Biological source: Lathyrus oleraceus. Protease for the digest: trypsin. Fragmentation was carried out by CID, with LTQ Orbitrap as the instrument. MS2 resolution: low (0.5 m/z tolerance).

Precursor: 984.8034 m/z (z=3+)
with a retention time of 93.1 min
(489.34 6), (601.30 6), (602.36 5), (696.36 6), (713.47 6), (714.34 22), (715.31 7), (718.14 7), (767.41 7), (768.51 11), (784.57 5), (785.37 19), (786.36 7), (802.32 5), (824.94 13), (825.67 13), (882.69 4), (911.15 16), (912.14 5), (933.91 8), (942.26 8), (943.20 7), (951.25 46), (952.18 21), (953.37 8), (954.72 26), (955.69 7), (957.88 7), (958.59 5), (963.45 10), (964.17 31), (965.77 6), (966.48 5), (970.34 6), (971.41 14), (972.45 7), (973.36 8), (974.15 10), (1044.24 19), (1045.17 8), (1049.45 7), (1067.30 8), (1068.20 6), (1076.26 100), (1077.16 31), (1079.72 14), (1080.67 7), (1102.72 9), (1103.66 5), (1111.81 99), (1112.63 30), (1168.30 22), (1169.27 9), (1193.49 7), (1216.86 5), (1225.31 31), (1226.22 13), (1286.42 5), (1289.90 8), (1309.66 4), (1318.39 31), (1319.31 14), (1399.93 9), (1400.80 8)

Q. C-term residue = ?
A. That is arginine (R).

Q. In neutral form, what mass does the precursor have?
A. Neutral mass: 2951.388 Da; formula: (m/z − 1.00728) × 3.

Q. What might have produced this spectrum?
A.
1) GPYGENLAWGSGDITGTGAVNM[Oxidation]WIGEKR (0.95)

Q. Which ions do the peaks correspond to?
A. y4 (489.34) | b7-NH3 (714.34) | b7-NH3 iso1 (715.31) | y14++ (768.51) | b8-NH3 (785.37) | b8-NH3 iso1 (786.36) | b8 (802.32) | y15++ (824.94) | y16++ (882.69) | y17++ (911.15) | y18++ (954.72) | b9-NH3 (971.41) | b9-NH3 iso1 (972.45) | y19-H2O++ (974.15) | y8 (1049.45) | y20++ (1076.26) | y21-H2O++ (1102.72) | y21++ (1111.81) | y22++ (1168.30) | y23++ (1225.31) | y24++ (1289.90) | y25++ (1318.39) | y26++ (1399.93)

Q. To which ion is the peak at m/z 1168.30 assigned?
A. m/z: 1168.30 | Ion: y22++ | Description: the last 22 residues (LAWGSGDITGTGAVNMWIGEKR), charge 2+

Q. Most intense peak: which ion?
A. m/z 1076.26 = y20++; the last 20 residues (WGSGDITGTGAVNMWIGEKR), charge 2+.